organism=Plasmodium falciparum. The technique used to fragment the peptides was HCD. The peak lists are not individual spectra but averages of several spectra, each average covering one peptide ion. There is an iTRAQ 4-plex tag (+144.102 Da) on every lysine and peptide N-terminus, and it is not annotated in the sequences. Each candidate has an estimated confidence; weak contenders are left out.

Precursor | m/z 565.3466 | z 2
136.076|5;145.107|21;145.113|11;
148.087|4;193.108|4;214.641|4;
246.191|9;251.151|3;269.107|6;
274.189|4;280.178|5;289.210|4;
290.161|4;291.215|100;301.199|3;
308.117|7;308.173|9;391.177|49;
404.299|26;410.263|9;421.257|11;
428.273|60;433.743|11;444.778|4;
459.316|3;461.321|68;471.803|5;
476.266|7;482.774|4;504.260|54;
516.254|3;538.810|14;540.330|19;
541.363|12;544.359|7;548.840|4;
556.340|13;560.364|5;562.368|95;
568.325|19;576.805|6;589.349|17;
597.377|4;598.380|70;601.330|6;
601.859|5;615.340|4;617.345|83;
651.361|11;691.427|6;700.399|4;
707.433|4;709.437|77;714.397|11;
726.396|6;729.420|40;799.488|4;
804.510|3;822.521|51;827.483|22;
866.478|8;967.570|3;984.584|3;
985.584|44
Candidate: YLFTGLK [99%]
Modified residues: only the fixed ones
Chemical formula: C50[13C]6H88N10[15N]2O12
Monoisotopic mass: 1128.6787 Da
Share of listed intensity explained: 46%
Order not shown by the fragments: none
Ion assignments:
136.076: Imm-Y
145.107: cleaved tag
274.189: y1-NH3
280.178: a1
291.215: y1
308.173: b1
404.299: y2
421.257: b2
461.321: y3
540.330: a3
544.359: y4-H2O
556.340: precursor-H2O^2+
562.368: y4
568.325: b3
651.361: b4-H2O
691.427: y5-H2O
709.437: y5
726.396: b5
804.510: y6-H2O
822.521: y6